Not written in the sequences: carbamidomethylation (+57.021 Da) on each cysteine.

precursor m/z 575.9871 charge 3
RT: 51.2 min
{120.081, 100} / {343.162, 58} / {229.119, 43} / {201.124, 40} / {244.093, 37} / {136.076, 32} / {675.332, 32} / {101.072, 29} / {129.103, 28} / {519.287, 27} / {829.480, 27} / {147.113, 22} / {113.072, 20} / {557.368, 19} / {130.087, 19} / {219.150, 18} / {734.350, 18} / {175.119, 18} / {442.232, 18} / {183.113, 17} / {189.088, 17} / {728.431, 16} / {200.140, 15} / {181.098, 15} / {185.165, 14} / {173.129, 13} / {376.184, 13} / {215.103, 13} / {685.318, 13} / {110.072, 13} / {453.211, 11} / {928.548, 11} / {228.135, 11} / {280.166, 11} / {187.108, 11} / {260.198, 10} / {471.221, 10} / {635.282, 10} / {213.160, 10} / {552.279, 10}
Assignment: VDQVQDIVTGNPTVIK [confident]
Theoretical neutral mass: 1724.9309 Da; Explained intensity: 36%; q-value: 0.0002; Organism: Equus caballus; Measured neutral mass: 1724.939 Da; Residues the ladder does not order: V1-D2, Q5-D6, G10-N11, P12-V14
Peak assignments: [(101.072, "imm. Q"), (129.103, "y1-H2O"), (130.087, "y1-NH3"), (147.113, "y1"), (187.108, "a2"), (215.103, "b2"), (260.198, "y2"), (343.162, "b3"), (442.232, "b4"), (471.221, "internal DQVQ"), (552.279, "b5-H2O"), (557.368, "y5"), (685.318, "b6"), (728.431, "y7"), (829.480, "y8"), (928.548, "y9")]

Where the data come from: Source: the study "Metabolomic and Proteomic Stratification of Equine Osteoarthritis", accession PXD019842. Sampled organism(s): Equus caballus. Synovial fluid treated with hyaluronidase and filtered; native or ProteoMiner-depleted; trypsin (plus Lys-C for depleted) digestion; nanoLC Q Exactive, 60, 90 or 120 min gradients. Sample conditions: material: synovial fluid; extract: ProteoMiner depleted. Peptides were produced with trypsin as the protease. Which instrument? Q Exactive.